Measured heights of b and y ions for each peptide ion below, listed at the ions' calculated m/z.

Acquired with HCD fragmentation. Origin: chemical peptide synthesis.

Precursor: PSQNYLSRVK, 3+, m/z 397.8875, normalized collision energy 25
147.113 9 y(1)
185.092 6 b(2)
245.161 2 y(4)^2
246.181 2 y(2)
301.703 7 y(5)^2
313.151 8 b(3)
383.235 4 y(6)^2
402.282 4 y(3)
427.194 49 b(4)
440.256 4 y(7)^2
473.741 7 b(8)^2
489.314 100 y(4)
504.285 11 y(8)^2
523.275 3 b(9)^2
547.801 81 y(9)^2
590.257 29 b(5)
602.398 39 y(5)
765.462 4 y(6)
879.505 7 y(7)

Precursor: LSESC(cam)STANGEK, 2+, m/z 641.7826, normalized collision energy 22
147.113 14 y(1)
201.123 68 b(2)
330.166 23 b(3)
333.177 20 y(3)
417.198 26 b(4)
447.220 18 y(4)
477.203 11 y(9)^2
518.257 21 y(5)
541.725 87 y(10)^2
577.229 16 b(5)
585.241 65 y(11)^2
619.305 21 y(6)
706.337 65 y(7)
836.345 7 b(8)
866.367 56 y(8)
950.388 10 b(9)
953.399 100 y(9)
1082.442 62 y(10)
1136.452 9 b(11)
1169.474 43 y(11)

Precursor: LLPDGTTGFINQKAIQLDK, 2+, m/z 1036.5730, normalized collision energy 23
227.175 1 b(2)
262.140 2 y(2)
375.224 3 y(3)
503.282 4 y(4)
597.324 1 b(6)
616.366 2 y(5)
687.404 2 y(6)
698.372 1 b(7)
738.414 1 y(13)^2
788.938 1 y(14)^2
815.499 1 y(7)
817.449 19 y(15)^2
849.465 1 b(16)^2
902.462 1 b(9)
906.007 2 b(17)^2
923.489 100 y(17)^2
943.557 1 y(8)
963.520 8 b(18)^2
980.031 3 y(18)^2
1015.546 2 b(10)
1057.600 3 y(9)
1170.684 2 y(10)
1317.753 1 y(11)
1374.774 3 y(12)
1456.779 1 b(14)
1475.822 2 y(13)
1569.864 2 b(15)

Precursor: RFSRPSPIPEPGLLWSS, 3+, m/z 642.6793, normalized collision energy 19
193.082 15 y(2)
379.161 9 y(3)
471.269 3 b(8)^2
492.245 2 y(4)
584.317 9 b(10)^2
661.354 5 b(12)^2
662.351 1 y(6)
717.896 27 b(13)^2
759.404 3 y(7)
774.438 100 b(14)^2
867.478 44 b(15)^2
910.994 3 b(16)^2
985.499 1 y(9)

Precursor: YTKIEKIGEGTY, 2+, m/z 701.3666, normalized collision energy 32
182.081 100 y(1)
265.118 66 b(2)
283.129 35 y(2)
393.213 17 b(3)
506.297 54 b(4)
526.214 16 y(5)
560.306 21 b(10)^2
569.311 67 y(10)^2
610.830 16 b(11)^2
619.835 41 y(11)^2
635.340 13 b(5)
639.298 32 y(6)
767.393 58 y(7)
876.519 12 b(7)
896.436 80 y(8)
1009.520 92 y(9)
1119.604 17 b(10)
1137.615 51 y(10)
1238.663 10 y(11)

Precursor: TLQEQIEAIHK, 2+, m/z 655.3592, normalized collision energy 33
147.113 33 y(1)
215.139 40 b(2)
284.172 100 y(2)
343.198 17 b(3)
397.256 23 y(3)
468.293 42 y(4)
472.240 10 b(4)
548.293 4 y(9)^2
597.336 49 y(5)
600.299 6 b(5)
710.420 48 y(6)
838.478 28 y(7)
967.521 65 y(8)
1095.579 36 y(9)

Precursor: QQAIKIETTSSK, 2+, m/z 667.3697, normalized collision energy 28
147.113 19 y(1)
234.145 26 y(2)
257.124 36 b(2)
321.177 17 y(3)
328.162 27 b(3)
422.225 12 y(4)
441.246 11 b(4)
447.251 10 y(8)^2
503.793 6 y(9)^2
523.272 27 y(5)
539.311 14 y(10)^2
594.317 11 b(11)^2
603.340 18 y(11)^2
652.315 48 y(6)
682.425 6 b(6)
765.399 61 y(7)
811.467 4 b(7)
893.494 100 y(8)
1006.578 37 y(9)
1013.563 4 b(9)
1077.615 79 y(10)
1205.674 5 y(11)

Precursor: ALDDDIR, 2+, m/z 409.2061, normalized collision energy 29
175.119 7 y(1)
185.128 17 b(2)
288.203 64 y(2)
300.155 2 b(3)
373.688 2 y(6)^2
403.230 9 y(3)
518.257 15 y(4)
633.284 100 y(5)
746.368 8 y(6)